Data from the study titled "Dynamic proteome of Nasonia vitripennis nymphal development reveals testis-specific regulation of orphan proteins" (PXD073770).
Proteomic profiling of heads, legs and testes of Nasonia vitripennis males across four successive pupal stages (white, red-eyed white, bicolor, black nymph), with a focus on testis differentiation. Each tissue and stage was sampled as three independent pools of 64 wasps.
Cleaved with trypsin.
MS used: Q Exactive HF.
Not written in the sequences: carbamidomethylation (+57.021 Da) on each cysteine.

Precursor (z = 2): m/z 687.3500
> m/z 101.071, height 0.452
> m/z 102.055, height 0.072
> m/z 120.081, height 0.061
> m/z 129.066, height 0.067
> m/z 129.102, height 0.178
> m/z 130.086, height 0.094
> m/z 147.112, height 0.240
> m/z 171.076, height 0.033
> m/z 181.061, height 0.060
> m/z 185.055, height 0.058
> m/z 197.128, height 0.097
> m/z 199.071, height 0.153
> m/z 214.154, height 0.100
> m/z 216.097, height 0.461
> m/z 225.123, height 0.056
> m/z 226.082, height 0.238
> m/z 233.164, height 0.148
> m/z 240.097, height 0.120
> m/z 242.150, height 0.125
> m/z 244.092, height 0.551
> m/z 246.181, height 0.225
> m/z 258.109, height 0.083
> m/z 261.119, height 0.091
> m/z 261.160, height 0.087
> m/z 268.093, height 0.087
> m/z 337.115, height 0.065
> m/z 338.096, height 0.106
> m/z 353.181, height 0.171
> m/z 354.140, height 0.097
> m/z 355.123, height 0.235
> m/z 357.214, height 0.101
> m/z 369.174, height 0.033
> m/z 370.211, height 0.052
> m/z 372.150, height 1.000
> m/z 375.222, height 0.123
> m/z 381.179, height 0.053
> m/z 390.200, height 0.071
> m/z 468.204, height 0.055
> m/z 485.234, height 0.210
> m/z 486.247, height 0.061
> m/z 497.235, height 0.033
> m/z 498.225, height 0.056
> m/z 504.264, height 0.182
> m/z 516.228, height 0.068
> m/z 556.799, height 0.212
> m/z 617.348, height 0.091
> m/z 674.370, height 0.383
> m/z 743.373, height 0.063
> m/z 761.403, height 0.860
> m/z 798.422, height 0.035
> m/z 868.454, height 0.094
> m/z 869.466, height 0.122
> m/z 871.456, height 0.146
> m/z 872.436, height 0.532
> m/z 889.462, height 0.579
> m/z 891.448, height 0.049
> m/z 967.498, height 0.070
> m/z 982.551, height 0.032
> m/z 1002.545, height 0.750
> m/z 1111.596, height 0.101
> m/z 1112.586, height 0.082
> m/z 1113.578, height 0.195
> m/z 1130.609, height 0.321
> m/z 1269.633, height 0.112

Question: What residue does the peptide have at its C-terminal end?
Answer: The residue is lysine (K).

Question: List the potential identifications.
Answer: NEQLQSGLEEVK - confident, 99%

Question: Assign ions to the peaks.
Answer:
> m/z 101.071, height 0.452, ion immonium Q
> m/z 102.055, height 0.072, ion immonium E
> m/z 120.081, height 0.061, ion unknown
> m/z 129.066, height 0.067, ion unknown
> m/z 129.102, height 0.178, ion y1-H2O
> m/z 130.086, height 0.094, ion y1-NH3
> m/z 147.112, height 0.240, ion y1
> m/z 171.076, height 0.033, ion unknown
> m/z 181.061, height 0.060, ion unknown
> m/z 185.055, height 0.058, ion unknown
> m/z 197.128, height 0.097, ion unknown
> m/z 199.071, height 0.153, ion unknown
> m/z 214.154, height 0.100, ion internal QL-CO
> m/z 216.097, height 0.461, ion a2
> m/z 225.123, height 0.056, ion unknown
> m/z 226.082, height 0.238, ion b2-H2O
> m/z 233.164, height 0.148, ion unknown
> m/z 240.097, height 0.120, ion internal EQ-H2O
> m/z 242.150, height 0.125, ion internal QL
> m/z 244.092, height 0.551, ion b2
> m/z 246.181, height 0.225, ion y2
> m/z 258.109, height 0.083, ion internal EQ
> m/z 261.119, height 0.091, ion unknown
> m/z 261.160, height 0.087, ion unknown
> m/z 268.093, height 0.087, ion unknown
> m/z 337.115, height 0.065, ion unknown
> m/z 338.096, height 0.106, ion unknown
> m/z 353.181, height 0.171, ion unknown
> m/z 354.140, height 0.097, ion b3-H2O
> m/z 355.123, height 0.235, ion b3-NH3
> m/z 357.214, height 0.101, ion y3-H2O
> m/z 369.174, height 0.033, ion unknown
> m/z 370.211, height 0.052, ion unknown
> m/z 372.150, height 1.000, ion b3
> m/z 375.222, height 0.123, ion y3
> m/z 381.179, height 0.053, ion unknown
> m/z 390.200, height 0.071, ion unknown
> m/z 468.204, height 0.055, ion b4-NH3
> m/z 485.234, height 0.210, ion b4
> m/z 486.247, height 0.061, ion unknown
> m/z 497.235, height 0.033, ion unknown
> m/z 498.225, height 0.056, ion unknown
> m/z 504.264, height 0.182, ion y4
> m/z 516.228, height 0.068, ion unknown
> m/z 556.799, height 0.212, ion y10-H2O(2+)
> m/z 617.348, height 0.091, ion y5
> m/z 674.370, height 0.383, ion y6
> m/z 743.373, height 0.063, ion unknown
> m/z 761.403, height 0.860, ion y7
> m/z 798.422, height 0.035, ion unknown
> m/z 868.454, height 0.094, ion unknown
> m/z 869.466, height 0.122, ion unknown
> m/z 871.456, height 0.146, ion y8-H2O
> m/z 872.436, height 0.532, ion y8-NH3
> m/z 889.462, height 0.579, ion y8
> m/z 891.448, height 0.049, ion unknown
> m/z 967.498, height 0.070, ion unknown
> m/z 982.551, height 0.032, ion unknown
> m/z 1002.545, height 0.750, ion y9
> m/z 1111.596, height 0.101, ion unknown
> m/z 1112.586, height 0.082, ion y10-H2O
> m/z 1113.578, height 0.195, ion y10-NH3
> m/z 1130.609, height 0.321, ion y10
> m/z 1269.633, height 0.112, ion unknown

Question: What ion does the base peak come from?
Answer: Ion: b3. m/z: 372.150. Corresponds to the first 3 residues (NEQ), charge 1+.

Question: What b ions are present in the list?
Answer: b2, b3 and b4.

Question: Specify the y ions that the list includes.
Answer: y1, y2, y3, y4, y5, y6, y7, y8, y9 and y10.

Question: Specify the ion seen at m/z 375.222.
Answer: That's y3 at m/z 375.222, in other words the last 3 residues (EVK), charge 1+.